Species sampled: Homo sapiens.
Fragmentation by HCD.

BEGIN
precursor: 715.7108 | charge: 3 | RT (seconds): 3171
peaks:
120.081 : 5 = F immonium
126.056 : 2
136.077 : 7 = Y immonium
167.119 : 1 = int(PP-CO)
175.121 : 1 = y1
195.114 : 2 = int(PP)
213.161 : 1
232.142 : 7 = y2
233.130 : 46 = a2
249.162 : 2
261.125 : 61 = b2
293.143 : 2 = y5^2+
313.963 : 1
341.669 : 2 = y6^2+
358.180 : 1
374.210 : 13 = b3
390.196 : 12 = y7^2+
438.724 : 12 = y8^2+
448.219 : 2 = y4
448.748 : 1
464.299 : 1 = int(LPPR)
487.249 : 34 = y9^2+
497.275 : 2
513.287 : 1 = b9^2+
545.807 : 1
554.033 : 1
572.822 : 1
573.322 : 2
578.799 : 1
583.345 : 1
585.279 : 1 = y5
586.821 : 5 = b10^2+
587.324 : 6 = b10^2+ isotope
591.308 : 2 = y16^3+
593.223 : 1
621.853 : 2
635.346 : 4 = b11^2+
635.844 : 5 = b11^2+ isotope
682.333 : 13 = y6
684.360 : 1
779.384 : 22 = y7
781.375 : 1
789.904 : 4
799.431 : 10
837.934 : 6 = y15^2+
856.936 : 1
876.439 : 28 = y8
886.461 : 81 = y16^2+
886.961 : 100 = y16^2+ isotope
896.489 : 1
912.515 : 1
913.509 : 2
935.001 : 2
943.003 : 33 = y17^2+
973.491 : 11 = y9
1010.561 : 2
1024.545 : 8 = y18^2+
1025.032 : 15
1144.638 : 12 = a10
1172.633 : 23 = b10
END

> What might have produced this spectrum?
1. PYLPPRPGFFPPPPHSEGR: 99%